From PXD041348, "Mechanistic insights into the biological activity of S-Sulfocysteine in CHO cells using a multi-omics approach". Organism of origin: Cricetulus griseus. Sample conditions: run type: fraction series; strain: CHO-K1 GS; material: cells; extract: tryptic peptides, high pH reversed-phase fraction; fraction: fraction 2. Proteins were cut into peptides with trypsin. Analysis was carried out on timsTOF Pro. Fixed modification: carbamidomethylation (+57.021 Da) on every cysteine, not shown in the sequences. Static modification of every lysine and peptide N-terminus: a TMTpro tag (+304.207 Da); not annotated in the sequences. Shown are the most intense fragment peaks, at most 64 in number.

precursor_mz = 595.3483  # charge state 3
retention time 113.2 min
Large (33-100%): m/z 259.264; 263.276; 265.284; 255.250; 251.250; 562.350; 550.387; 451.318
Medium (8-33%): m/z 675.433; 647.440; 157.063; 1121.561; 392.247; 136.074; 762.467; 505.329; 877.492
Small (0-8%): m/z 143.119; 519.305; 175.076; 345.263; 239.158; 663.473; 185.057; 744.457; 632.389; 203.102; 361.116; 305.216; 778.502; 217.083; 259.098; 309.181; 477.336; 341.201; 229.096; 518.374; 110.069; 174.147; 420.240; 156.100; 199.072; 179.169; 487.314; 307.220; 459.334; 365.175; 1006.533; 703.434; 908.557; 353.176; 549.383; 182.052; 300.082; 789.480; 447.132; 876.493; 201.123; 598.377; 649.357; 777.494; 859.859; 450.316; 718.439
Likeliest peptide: SLGLSDEDIVK [0.99]
Modified residues: only the fixed ones; Chemical formula: C66[13C]14H136N14[15N]4O26; Bond coverage: 10 of 10; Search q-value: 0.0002
Matched peaks: 451.318 -> y1, 550.387 -> y2, 663.473 -> y3, 778.502 -> y4, 392.247 -> b1, 505.329 -> b2, 562.350 -> b3, 675.433 -> b4, 762.467 -> b5, 877.492 -> b6, 1006.533 -> b7, 1121.561 -> b8, 487.314 -> b2-H2O, 744.457 -> b5-H2O, 477.336 -> a2, 647.440 -> a4, 447.132 -> internal-SDED, 305.216 -> tag ion